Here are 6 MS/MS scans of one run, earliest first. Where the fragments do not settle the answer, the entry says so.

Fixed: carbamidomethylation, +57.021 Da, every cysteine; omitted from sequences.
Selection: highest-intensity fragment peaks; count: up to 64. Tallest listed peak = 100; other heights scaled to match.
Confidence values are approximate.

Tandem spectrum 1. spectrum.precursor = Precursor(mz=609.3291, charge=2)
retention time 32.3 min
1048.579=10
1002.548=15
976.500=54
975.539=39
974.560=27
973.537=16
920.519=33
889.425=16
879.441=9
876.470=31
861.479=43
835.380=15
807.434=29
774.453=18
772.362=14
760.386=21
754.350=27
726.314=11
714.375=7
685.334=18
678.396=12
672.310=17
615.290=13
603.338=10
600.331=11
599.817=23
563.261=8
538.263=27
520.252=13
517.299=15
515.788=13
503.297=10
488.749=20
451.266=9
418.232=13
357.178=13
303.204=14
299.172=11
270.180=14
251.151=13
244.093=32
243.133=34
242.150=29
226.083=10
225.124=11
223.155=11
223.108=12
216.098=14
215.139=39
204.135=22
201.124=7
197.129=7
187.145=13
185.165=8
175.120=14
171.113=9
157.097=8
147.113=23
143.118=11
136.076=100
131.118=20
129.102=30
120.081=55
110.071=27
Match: NELSGTLGGLTR - favoured, 80%
Annotation:
861.479 y9+
244.093 b2+
974.560 y10+
774.453 y8+
175.120 y1+
216.098 a2+
357.178 b3+
600.331 parent-H2O++
503.297 y5+
226.083 b2-H2O+
Another precursor seems to contribute: HIDTAFSYENEVDVGK/3 at m/z 608.62, with y1+ 147.113, y2+ 204.135, b2+ 251.151, y3+ 303.204, y4+ 418.232, y5+ 517.299, b5+ 538.263, b6+ 685.334, y7+ 760.386, b7+ 772.362, y8+ 889.425

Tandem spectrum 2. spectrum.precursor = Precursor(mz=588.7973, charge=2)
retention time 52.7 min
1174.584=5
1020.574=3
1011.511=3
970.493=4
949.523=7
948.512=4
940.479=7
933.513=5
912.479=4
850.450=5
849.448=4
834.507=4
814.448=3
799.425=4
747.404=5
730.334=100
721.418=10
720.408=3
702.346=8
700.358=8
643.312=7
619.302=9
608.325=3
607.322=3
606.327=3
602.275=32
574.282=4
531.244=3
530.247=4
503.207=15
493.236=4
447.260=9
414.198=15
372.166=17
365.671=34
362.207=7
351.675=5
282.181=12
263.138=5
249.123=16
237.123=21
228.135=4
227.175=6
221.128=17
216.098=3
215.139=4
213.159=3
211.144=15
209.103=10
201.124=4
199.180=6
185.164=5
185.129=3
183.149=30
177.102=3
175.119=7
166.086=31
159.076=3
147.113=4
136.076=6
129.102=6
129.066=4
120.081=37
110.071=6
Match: no peptide assigned

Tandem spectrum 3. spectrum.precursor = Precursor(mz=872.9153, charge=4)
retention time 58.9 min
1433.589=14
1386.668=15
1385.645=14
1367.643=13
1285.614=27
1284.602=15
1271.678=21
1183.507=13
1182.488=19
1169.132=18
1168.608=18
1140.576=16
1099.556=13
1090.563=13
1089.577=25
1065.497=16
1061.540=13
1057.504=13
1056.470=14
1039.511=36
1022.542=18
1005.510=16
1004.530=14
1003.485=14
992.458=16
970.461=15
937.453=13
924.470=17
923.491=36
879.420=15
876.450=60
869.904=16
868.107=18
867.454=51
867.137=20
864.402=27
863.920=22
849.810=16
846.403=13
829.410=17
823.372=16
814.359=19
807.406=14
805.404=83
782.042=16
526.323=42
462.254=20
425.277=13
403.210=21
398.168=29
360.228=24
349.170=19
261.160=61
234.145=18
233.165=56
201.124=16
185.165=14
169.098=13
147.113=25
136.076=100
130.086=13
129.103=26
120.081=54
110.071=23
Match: IFVVDSVSGQHCNPSEFTVTGSTYAPEGEVFK - probable, 90%
Chemical formula: C155H230N38O52S
Annotation:
136.076 Y immonium
805.404 y7+
261.160 b2+
876.450 y8+
233.165 a2+
120.081 F immonium
1039.511 y9+
129.103 y1-H2O+
147.113 y1+
360.228 b3+
110.071 H immonium
403.210 y7++
201.124 int TV
1140.576 y10+
869.904 b16-H2O++
1284.602 y12+
1385.645 y13+
130.086 y1-NH3+
169.098 int AP
1367.643 y13-H2O+

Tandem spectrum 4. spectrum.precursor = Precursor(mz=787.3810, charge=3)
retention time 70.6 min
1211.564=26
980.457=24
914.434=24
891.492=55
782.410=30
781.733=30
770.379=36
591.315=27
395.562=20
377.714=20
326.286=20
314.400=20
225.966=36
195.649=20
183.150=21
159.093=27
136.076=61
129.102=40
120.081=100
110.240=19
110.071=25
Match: unknown

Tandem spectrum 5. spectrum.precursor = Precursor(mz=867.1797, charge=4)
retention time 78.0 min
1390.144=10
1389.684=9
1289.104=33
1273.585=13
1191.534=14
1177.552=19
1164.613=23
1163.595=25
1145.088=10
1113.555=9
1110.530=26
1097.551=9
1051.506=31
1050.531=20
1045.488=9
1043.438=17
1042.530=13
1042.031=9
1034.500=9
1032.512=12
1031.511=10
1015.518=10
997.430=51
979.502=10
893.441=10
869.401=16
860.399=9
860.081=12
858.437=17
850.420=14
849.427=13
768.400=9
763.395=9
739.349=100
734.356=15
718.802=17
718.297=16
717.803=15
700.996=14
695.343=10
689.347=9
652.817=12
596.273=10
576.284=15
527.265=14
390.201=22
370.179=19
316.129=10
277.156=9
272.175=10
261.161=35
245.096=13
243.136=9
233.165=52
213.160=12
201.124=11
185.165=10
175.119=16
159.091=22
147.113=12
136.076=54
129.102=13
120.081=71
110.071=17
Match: LFEWLSLPQGERPDFYTLYLEEPDASGHR - probable, 90%
Chemical formula: C160H229N39O48
Annotation:
739.349 y7+
120.081 F immonium
136.076 Y immonium
233.165 a2+
997.430 y9+
261.161 b2+
1289.104 y22++
1110.530 y10+
159.091 W immonium
390.201 b3+
370.179 y7++
110.071 H immonium
175.119 y1+
576.284 b4+
527.265 y5+
1273.585 y11+
201.124 int LS
1031.511 b17-H2O++
316.129 int EW
243.136 int LE
1097.551 b9-NH3+
768.400 b13-H2O++
277.156 int LY

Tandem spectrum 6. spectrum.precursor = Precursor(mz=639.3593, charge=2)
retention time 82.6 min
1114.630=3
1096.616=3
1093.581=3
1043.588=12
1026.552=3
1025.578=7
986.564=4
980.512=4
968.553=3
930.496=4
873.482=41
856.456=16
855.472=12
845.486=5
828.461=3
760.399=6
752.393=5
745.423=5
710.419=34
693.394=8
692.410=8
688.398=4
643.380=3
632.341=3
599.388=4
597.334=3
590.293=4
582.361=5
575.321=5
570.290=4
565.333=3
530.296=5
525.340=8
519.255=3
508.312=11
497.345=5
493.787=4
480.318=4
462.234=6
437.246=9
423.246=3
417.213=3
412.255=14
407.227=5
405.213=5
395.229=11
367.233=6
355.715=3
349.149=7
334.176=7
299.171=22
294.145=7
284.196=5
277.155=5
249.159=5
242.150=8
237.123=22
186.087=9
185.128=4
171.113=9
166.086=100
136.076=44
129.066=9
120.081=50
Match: unidentified

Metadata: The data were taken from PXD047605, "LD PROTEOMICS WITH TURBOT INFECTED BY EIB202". Organism: Scophthalmus maximus. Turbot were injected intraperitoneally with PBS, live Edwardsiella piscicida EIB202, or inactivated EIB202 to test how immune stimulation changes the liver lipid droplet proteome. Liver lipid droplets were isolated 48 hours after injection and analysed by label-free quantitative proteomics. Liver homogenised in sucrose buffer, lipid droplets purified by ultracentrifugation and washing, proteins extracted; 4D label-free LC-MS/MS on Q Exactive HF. Recorded for this sample: material: liver lipid droplets; time: 48 hours post-injection; treatment: PBS injection (control). Protein digestion was performed with trypsin. Spectra were recorded on Q Exactive HF using HCD fragmentation.